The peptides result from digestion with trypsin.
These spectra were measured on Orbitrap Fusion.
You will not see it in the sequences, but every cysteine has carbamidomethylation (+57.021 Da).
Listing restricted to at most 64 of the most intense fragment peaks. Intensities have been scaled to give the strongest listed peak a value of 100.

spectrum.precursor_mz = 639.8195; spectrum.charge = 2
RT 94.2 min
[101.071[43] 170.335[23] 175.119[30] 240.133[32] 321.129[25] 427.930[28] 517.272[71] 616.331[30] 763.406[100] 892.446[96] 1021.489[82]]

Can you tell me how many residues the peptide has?
The peptide has 12 residues.

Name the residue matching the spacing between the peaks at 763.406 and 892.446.
With a residue mass of 129.043, glutamate (E) matches the gap of 129.040.

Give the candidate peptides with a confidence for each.
ASVEEFVAAAER [almost certain, 99%]

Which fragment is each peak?
175.119 [y1 +R], 517.272 [y5], 616.331 [y6 +V], 763.406 [y7 +F], 892.446 [y8 +E], 1021.489 [y9 +E], 240.133 [b3-H2O]

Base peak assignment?
The signal at m/z 763.406 is annotated y7: the last 7 residues (FVAAAER), charge 1+.

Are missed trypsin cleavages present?
There are none.

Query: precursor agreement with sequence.
The error is -0.6 ppm, given a calculated m/z of 639.8199.

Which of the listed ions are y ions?
y1, y5, y6, y7, y8 and y9.